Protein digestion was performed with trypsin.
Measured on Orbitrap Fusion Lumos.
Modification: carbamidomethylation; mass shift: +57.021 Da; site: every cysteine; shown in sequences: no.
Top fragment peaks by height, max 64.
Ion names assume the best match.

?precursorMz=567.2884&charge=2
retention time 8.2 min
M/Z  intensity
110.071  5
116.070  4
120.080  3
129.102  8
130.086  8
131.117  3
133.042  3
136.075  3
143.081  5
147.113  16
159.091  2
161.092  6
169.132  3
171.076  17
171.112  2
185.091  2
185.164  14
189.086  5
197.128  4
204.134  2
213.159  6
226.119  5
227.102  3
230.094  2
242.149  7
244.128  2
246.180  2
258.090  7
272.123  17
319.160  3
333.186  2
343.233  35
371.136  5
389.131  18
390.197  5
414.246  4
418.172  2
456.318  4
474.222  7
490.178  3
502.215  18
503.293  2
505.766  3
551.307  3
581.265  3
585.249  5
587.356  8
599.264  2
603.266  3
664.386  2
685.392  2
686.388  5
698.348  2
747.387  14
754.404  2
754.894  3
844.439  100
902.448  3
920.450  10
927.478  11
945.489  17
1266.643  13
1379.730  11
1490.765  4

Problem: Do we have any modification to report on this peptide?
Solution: None.

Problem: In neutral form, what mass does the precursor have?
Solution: By the relation M = (m/z − 1.00728) × 2, M is 1132.562 Da.

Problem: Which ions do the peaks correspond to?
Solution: y1 147.113; y2 246.180; y3 343.233; y4 456.318; y5 587.356; y6 747.387; y7 844.439; y8 945.489; b2 189.086; y1-H2O 129.102; y1-NH3 130.086; y8-H2O 927.478; b2-H2O 171.076; b3-H2O 272.123; a2 161.092; int(PV-CO) 169.132; int(PV) 197.128; int(PC-CO) 230.094; int(PC) 258.090; int(PCM) 389.131; int(TPCM) 490.178; int(PCMI) 502.215; int(PCMIP) 599.264; immonium C(cam) 133.042

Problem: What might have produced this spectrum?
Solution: STTPCMIPVK
Assignment confidence: 0.99

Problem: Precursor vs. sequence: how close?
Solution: The computed m/z is 567.2883; the error is therefore +0.2 ppm.

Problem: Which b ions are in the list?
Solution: b2.

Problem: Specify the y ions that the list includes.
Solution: y1, y2, y3, y4, y5, y6, y7 and y8.

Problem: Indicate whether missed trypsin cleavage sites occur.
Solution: None were missed.